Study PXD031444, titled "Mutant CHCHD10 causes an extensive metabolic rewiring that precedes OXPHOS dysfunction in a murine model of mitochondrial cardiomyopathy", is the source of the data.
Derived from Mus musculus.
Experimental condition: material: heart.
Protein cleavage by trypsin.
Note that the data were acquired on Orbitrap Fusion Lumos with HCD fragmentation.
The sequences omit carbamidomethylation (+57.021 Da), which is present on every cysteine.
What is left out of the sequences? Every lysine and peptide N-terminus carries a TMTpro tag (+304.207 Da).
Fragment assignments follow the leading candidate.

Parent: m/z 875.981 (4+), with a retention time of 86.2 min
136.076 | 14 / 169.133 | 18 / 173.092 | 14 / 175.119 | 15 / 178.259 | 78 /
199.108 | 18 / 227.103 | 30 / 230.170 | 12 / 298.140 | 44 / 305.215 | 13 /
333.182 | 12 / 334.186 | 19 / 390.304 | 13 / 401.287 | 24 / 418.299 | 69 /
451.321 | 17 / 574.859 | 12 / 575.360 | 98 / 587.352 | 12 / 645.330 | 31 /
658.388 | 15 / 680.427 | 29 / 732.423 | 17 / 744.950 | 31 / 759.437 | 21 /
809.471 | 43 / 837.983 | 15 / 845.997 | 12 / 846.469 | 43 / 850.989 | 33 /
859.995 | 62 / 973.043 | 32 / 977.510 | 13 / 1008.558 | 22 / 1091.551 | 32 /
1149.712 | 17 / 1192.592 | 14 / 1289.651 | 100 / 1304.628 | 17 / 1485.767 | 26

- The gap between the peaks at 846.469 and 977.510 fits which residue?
  A gap of 131.041 fits methionine (M), residue mass 131.040.

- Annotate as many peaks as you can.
  y1 (175.119), y3 (401.287), y5 (587.352), y6 (658.388), y7 (759.437), y8 (846.469), y9 (977.510), y10 (1091.551), y11 (1192.592), y12 (1289.651), y12^2 (645.330), y14 (1485.767), b1 (418.299), b5 (1149.712), b5^2 (575.360), b7^2 (680.427), b8^2 (744.950), b9^2 (809.471), b10^2 (859.995), b12^2 (973.043), b13^2 (1008.558), b10-H2O^2 (850.989), a1 (390.304), internal-TA (173.092), internal-TP (199.108), internal-PE (227.103), internal-PEA (298.140), internal-PSKD (732.423), whole tag (305.215)

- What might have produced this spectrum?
  IPSKDPLEETPEAPVPTNMSTAADLLR
Match confidence: 99%

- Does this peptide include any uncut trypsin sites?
  Count: 1. Location: after K4.

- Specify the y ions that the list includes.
  y1, y3, y5, y6, y7, y8, y9, y10, y11, y12 and y14.

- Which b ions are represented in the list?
  b1, b5, b7, b8, b9, b10, b12 and b13.